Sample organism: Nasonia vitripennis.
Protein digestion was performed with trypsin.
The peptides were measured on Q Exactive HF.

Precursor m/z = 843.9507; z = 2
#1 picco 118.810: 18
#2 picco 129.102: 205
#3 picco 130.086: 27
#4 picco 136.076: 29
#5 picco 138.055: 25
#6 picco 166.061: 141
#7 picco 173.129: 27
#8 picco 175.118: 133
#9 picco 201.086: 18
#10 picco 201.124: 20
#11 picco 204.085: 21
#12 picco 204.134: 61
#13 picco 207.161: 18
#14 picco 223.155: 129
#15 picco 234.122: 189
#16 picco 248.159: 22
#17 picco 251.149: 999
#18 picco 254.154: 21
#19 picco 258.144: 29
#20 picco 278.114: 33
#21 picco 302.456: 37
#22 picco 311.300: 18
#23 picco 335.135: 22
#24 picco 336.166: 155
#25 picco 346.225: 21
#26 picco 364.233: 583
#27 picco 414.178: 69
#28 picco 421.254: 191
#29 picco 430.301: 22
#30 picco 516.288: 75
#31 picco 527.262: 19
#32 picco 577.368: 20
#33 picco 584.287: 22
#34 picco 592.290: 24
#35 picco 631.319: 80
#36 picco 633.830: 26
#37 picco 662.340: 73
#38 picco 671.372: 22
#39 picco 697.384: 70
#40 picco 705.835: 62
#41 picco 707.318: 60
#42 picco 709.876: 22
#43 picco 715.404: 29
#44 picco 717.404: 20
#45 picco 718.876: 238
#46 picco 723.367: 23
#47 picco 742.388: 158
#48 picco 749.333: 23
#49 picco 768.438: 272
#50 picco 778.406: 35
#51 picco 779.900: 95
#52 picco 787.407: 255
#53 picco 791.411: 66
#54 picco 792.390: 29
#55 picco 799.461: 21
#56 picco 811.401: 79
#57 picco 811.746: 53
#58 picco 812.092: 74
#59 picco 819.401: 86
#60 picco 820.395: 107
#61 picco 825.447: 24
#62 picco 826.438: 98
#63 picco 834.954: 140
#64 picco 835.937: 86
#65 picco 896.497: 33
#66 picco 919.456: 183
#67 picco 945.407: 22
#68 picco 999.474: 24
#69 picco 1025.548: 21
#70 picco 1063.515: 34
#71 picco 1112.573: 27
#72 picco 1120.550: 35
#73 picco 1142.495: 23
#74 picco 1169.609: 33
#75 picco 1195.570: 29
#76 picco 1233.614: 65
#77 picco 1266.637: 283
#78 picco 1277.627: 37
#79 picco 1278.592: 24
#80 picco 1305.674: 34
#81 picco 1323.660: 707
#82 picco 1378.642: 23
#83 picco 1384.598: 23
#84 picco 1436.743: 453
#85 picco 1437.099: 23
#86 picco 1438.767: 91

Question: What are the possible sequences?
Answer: LHLGPGSEQPPRVDGK, 0.99

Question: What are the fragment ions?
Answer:
b(2): 251.149
y(13): 1323.660
b(3): 364.233
y(14): 1436.743
y(12): 1266.637
y(7): 768.438
y(15)++: 787.407
y(14)++: 718.876
y(1)-H2O: 129.102
b(4): 421.254
b(9): 919.456
b(14)++: 742.388
p-H2O++: 834.954
a(2): 223.155
y(13)++: 662.340
b(8): 791.411
y(2): 204.134
y(15)-H2O++: 778.406
y(13)-H2O: 1305.674
y(8): 896.497
y(11): 1169.609
y(10): 1112.573
y(1)-NH3: 130.086
y(12)++: 633.830
b(10)-NH3: 999.474
y(6): 671.372
y(14)-H2O++: 709.876
y(9): 1025.548
b(3)-H2O: 346.225

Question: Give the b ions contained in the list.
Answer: b2, b3, b4, b8, b9 and b14.

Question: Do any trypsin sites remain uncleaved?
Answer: The sequence shows 1: after R12.

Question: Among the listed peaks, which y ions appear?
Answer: y2, y6, y7, y8, y9, y10, y11, y12, y13, y14 and y15.